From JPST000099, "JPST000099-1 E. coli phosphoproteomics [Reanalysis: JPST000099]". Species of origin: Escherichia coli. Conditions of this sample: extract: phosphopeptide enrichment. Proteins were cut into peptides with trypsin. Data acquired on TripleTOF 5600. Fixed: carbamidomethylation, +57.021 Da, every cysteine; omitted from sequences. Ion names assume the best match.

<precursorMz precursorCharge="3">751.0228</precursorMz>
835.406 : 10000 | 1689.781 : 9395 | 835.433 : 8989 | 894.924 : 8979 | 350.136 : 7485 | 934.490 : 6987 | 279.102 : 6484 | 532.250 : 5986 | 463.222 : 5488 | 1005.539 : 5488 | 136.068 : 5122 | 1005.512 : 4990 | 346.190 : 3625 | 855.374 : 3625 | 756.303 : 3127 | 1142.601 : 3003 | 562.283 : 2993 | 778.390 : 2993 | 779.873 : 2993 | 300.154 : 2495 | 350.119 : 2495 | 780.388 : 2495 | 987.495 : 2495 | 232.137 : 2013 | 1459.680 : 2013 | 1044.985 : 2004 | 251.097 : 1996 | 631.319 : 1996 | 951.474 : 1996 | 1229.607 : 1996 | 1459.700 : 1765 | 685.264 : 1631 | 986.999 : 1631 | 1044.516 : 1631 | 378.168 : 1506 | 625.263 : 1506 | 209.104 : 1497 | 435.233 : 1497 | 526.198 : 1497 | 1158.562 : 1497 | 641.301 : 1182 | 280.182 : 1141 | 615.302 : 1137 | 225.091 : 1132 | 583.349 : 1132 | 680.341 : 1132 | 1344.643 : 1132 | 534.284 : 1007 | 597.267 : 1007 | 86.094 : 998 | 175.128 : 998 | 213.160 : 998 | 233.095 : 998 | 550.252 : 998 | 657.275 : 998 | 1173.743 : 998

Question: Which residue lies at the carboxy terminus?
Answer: R, arginine.

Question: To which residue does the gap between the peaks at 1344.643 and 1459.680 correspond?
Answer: The observed gap, 115.037, agrees with the residue mass of aspartate (D), 115.027.

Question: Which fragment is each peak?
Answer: 232.137 (y2), 346.190 (y3), 532.250 (y5), 631.319 (y6), 778.390 (y7), 835.406 (y8), 934.490 (y9), 1005.512 (y10), 1229.607 (y12), 615.302 (y12++), 1344.643 (y13), 1459.680 (y14), 779.873 (y15++), 1689.781 (y16), 894.924 (y17++), 951.474 (y18++), 986.999 (y19++), 1044.516 (y20++), 279.102 (b2), 350.136 (b3), 463.222 (b4), 562.283 (b5), 987.495 (y10-H2O), 209.104 (int HA), 213.160 (int LV), 86.094 (immonium L/I)

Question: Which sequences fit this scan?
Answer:
* YDALVMVDDSHAVGFVGENGR, probability 99%